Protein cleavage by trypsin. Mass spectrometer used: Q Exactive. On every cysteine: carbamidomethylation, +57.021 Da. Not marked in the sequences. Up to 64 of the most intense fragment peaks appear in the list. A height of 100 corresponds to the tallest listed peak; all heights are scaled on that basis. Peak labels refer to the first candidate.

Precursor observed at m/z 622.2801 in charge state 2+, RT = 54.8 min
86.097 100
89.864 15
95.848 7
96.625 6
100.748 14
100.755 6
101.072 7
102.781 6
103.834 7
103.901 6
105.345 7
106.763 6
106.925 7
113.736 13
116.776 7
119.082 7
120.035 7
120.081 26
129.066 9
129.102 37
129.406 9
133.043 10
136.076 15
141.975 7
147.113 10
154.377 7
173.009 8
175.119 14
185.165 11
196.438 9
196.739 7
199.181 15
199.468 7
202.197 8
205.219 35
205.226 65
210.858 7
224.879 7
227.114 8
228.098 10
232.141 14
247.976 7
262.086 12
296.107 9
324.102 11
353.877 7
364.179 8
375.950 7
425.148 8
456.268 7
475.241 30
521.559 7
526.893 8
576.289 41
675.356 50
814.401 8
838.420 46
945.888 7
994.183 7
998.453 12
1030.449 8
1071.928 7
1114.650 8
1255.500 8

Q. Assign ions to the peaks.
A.
175.12  y1
232.14  y2
475.24  y4
576.29  y5
675.36  y6
838.42  y7
998.45  y8
228.10  b3-H2O
425.15  internal TCY
133.04  immonium C(cam)
136.08  immonium Y

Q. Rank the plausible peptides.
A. GSTCYVTGWGR, 0.99